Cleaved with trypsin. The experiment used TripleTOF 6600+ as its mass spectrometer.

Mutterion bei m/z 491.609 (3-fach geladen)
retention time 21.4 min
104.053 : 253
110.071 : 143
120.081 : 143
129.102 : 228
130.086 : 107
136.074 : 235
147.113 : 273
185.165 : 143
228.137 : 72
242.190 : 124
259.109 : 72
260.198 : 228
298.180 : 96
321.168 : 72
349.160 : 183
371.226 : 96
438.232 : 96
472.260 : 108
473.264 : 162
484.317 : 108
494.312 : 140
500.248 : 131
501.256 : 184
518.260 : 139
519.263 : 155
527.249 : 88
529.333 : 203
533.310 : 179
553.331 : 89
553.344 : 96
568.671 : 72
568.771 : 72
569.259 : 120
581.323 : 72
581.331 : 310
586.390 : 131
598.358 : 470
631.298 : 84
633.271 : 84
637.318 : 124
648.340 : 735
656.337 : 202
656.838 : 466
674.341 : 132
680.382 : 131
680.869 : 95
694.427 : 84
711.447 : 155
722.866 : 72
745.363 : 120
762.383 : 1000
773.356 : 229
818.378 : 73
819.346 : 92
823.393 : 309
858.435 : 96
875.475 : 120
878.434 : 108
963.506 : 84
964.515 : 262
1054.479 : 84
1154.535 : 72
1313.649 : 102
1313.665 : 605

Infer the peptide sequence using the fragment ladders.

At charge 3+, a precursor m/z of 491.609 gives a neutral mass of 1471.805 Da.

For the y series, read from the C-terminus and start from water plus a proton (19.018):
y1 147.113: +128.095 = K
y2 260.198: +113.085 = L/I
y4 533.310: +273.112 = a gap consistent with C(+57.02) + L/I, or S + W
y5 648.340: +115.030 = D
y6 762.383: +114.043 = N
y7 875.475: +113.092 = L/I
From the last y ion up to MH+: 597.34 = residues not identified by this step

Starting from a proton (1.007), the b series reads from the N-terminus:
b2 242.190: +241.183 = a gap consistent with K + L/I
b3 371.226: +129.036 = E
b4 484.317: +113.091 = L/I
b5 598.358: +114.041 = N
b6 711.447: +113.089 = L/I

Together the steps give {241.183}ELNLND{273.112}LK, with each open stretch written as its mass. Any L could be I.

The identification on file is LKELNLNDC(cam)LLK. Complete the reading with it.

- LK: calculated 241.179, observed 241.183
- C(cam)L: calculated 273.115, observed 273.112
Total: 1471.807 Da calculated, 1471.805 Da from the precursor.

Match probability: 0.99
Explained peaks:
mz,ion
762.383,y6
648.340,y5
598.358,b5
581.331,b5-NH3
147.113,y1
129.102,y1-H2O
260.198,y2
533.310,y4
711.447,b6
680.382,y11 2+
242.190,b2
745.363,y6-NH3
875.475,y7
484.317,b4
130.086,y1-NH3
858.435,y7-NH3
371.226,b3
438.232,y7 2+
694.427,b6-NH3